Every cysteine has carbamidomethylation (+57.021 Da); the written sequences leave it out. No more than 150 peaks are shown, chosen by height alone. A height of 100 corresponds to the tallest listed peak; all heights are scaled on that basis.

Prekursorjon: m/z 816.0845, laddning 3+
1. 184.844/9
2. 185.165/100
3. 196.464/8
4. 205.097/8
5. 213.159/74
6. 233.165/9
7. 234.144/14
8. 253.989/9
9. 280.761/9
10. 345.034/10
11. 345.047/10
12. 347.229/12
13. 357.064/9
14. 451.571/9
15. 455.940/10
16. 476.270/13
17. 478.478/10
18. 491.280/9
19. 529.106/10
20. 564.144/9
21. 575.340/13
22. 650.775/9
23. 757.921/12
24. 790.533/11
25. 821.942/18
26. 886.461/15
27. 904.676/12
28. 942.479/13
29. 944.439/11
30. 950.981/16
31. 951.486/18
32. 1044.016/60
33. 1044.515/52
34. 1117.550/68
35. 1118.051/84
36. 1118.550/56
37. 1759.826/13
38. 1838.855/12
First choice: VLFGEEEEQRQQEGVIVELSK (very likely, 90%)
Monoisotopic mass: 2445.2387 Da
Precursor error: -2.9 ppm
Explained intensity: 75%
Bond coverage: 9 of 20
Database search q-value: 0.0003
Neutral mass: 2445.232 Da
Stretches of unproven order: V1-L2, G4-E5, E8-I16, S20-K21
Peak annotations:
185.165 a2
205.097 internal-FG
213.159 b2
234.144 y2
347.229 y3
476.270 y4
575.340 y5
821.942 y14 2+
886.461 y15 2+
942.479 y16-NH3 2+
950.981 y16 2+
951.486 y16 2+ iso1
1044.016 y18 2+
1044.515 y18 2+ iso1
1117.550 y19 2+
1118.051 y19 2+ iso1
1118.550 y19 2+ iso2

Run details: Source species: Glycine max. Experimental condition: material: seed (soy ingredient); extract: Tris-HCl urea DTT PVPP buffer, tryptic digest. Digestion protease: trypsin. Run on Q Exactive, fragmented with HCD.